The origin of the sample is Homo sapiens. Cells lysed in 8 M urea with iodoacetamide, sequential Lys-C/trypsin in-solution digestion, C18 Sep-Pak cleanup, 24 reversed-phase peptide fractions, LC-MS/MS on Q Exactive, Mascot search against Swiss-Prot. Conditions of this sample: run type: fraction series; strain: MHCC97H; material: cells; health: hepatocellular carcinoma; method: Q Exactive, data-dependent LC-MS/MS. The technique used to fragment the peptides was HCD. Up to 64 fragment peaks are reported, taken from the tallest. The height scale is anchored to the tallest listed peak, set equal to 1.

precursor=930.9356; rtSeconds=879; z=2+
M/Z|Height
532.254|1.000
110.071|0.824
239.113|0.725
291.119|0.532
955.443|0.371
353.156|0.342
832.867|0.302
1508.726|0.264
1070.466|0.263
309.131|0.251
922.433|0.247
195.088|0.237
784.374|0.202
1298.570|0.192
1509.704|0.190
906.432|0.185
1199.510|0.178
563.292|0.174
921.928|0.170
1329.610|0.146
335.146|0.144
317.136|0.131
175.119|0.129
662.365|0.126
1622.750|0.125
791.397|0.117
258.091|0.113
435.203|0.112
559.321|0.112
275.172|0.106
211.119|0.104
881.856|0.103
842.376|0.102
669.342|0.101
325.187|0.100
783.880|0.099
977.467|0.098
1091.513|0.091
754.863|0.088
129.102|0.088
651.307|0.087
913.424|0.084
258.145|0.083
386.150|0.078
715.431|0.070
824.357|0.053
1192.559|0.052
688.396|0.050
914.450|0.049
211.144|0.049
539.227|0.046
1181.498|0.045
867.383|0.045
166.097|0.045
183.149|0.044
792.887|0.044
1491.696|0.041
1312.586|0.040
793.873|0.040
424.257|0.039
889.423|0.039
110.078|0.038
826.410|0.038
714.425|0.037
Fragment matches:
y2: 275.172
y3: 435.203
y4: 532.254
y8: 955.443
y9: 1070.466
y10: 1199.510
y11: 1298.570
y13: 1508.726
y13 2+: 754.863
y14: 1622.750
b2: 239.113
b3: 353.156
b5: 563.292
b6: 662.365
b7: 791.397
b8: 906.432
b10: 1091.513
b11: 1192.559
b12: 1329.610
y1-H2O: 129.102
y2-NH3: 258.145
y10-H2O: 1181.498
y13-NH3: 1491.696
b3-H2O: 335.146
b12-NH3: 1312.586
a2: 211.119
p-H2O 2+: 921.928
p-NH3 2+: 922.433
internal PI-CO: 183.149
internal PI: 211.144
internal PC(+57.02): 258.091
internal NPI: 325.187
internal PC(+57.02)Q: 386.150
internal NPIV: 424.257
immonium H: 110.071
Best match: HTNPIVEN(+0.98)GQTHPC(+57.02)QK
Match probability: 99%
Mods: deamidation on N8 and carbamidomethylation on C14; Monoisotopic mass: 1859.8584 Da; Precursor mass error: -1.0 ppm; Bond coverage: 11 of 15; Protein: Transportin-3 (TNPO3, Q9Y5L0); Organism: Homo sapiens; Order not fixed by the main ion series: H1-T2, P4-I5, G9-Q10, Q15-K16